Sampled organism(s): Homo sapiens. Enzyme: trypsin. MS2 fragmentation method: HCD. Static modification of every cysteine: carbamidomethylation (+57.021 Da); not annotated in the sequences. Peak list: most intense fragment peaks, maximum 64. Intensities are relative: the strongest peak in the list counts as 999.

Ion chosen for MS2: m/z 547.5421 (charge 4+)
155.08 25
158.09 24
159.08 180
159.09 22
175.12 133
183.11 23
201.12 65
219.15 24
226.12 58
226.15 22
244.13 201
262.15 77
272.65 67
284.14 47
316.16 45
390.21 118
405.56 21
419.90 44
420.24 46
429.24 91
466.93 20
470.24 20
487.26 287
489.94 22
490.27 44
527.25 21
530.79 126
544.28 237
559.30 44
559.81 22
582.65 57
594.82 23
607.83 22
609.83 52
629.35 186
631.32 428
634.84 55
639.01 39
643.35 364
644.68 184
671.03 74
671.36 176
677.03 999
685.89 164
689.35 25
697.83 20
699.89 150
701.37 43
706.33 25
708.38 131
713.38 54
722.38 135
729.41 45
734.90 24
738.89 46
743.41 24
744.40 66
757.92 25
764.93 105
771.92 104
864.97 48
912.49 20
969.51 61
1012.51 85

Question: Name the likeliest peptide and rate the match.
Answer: GTPWLRVHRDGPALSGPQSR
Confidence: 0.99
Other contenders: none in contention

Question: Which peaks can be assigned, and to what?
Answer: 155.08 is int GP, 158.09 is y1-NH3+, 159.08 is b2+, 159.09 is imm. W, 175.12 is y1+, 183.11 is int LS-H2O, 201.12 is int LS, 226.12 is int PQ, 244.13 is y4++, 262.15 is y2+, 272.65 is y5++, 284.14 is int PW, 316.16 is y6++, 390.21 is y3+, 470.24 is y4-NH3+, 487.26 is y4+, 527.25 is y5-NH3+, 544.28 is y5+, 582.65 is y16+++, 609.83 is b10++, 631.32 is y6+, 644.68 is y17+++, 677.03 is y18+++, 689.35 is y13++, 713.38 is b13-H2O++, 722.38 is b13++, 738.89 is y14++, 744.40 is y7+, 864.97 is y16-NH3++, 912.49 is y9+, 969.51 is y10+

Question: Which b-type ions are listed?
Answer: b2, b10 and b13.

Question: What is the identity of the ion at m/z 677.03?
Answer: The annotation at m/z 677.03 is y18+++, which stands for the last 18 residues (PWLRVHRDGPALSGPQSR), charge 3+.